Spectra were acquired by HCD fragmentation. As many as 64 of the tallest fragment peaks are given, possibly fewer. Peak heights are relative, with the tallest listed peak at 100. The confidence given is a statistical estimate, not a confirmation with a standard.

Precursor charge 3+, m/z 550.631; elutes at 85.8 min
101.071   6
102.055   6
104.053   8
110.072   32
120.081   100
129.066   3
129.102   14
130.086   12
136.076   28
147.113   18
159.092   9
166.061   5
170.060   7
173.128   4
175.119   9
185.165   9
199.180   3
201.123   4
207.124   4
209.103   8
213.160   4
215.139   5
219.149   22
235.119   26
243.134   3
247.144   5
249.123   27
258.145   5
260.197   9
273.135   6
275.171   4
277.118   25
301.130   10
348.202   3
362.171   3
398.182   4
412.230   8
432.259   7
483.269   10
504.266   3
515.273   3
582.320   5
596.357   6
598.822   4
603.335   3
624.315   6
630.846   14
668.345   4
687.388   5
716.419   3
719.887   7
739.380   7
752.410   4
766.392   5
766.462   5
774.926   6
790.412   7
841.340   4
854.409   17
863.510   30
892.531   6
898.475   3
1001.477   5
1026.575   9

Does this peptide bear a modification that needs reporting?
Modifications to report: none.

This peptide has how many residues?
Residues: 14.

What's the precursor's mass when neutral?
With 1.00728 as the proton mass, (m/z − 1.00728) × 3 = 1648.871 Da.

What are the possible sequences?
FELPHYPGLLAHQK (99%)

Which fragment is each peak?
101.071 (immonium Q), 102.055 (immonium E), 110.072 (immonium H), 120.081 (immonium F), 129.102 (y1-H2O), 130.086 (y1-NH3), 136.076 (immonium Y), 147.113 (y1), 207.124 (internal PH-CO), 209.103 (internal AH), 215.139 (internal EL-CO), 235.119 (internal PH), 243.134 (internal EL), 249.123 (a2), 258.145 (y2-NH3), 273.135 (internal HY-CO), 275.171 (y2), 277.118 (b2), 301.130 (internal HY), 348.202 (internal LPH), 398.182 (internal PHY), 412.230 (y3), 432.259 (y8^2), 483.269 (y4), 582.320 (y10^2), 596.357 (y5), 624.315 (b5), 630.846 (y11^2), 687.388 (y12^2), 766.462 (y7), 863.510 (y8), 1026.575 (y9)

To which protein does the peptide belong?
Mucin-7 (MUC7, Q8TAX7), residues 43 to 56.

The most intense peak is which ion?
It is immonium F at m/z 120.081: the immonium ion of phenylalanine.

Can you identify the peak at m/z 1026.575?
The annotation at m/z 1026.575 is y9, which stands for the last 9 residues (YPGLLAHQK), charge 1+.